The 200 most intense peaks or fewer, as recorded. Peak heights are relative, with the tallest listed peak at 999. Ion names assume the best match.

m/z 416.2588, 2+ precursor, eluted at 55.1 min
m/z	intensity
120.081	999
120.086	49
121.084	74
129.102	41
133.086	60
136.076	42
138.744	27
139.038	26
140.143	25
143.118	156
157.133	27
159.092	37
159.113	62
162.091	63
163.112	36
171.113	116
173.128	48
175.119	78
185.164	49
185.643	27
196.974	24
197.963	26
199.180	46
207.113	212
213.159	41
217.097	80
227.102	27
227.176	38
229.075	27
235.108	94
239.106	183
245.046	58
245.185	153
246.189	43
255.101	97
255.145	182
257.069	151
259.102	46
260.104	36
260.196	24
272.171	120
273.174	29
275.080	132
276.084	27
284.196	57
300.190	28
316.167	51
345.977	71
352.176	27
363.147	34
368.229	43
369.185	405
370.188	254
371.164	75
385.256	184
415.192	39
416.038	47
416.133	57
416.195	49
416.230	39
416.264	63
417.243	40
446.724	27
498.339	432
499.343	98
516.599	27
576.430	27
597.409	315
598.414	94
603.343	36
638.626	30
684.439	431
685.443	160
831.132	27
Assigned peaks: y(1) +R at 175.119; y(2) +P at 272.171; y(3) +L at 385.256; y(4) +L at 498.339; y(5) +V at 597.409; y(6) +S at 684.439; b(2) +FS at 235.108; y(2)-NH3 at 255.145; y(3)-NH3 at 368.229; b(2)-H2O at 217.097; b(3)-H2O at 316.167; a(2) at 207.113; internal-VL-CO at 185.164; internal-LL-CO at 199.180; internal-VL at 213.159; internal-LL at 227.176; internal-SVL at 300.190; F immonium at 120.081; F immonium isotope at 121.084; y(2) isotope at 273.174; y(4) isotope at 499.343; y(5) isotope at 598.414; y(6) isotope at 685.443
Putative peptide: FSVLLPR
How sure: 99%
Molecular formula: C40H66N10O9
Calculated monoisotopic mass: 830.5014 Da
Mass error: +1.9 ppm
Intensity explained: 54%
Measured neutral mass: 830.503 Da
Stretches of unproven order: none

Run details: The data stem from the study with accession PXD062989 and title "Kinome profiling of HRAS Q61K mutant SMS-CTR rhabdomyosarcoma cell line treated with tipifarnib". Species: Homo sapiens. enzyme=trypsin. Acquisition: HCD on Q Exactive HF.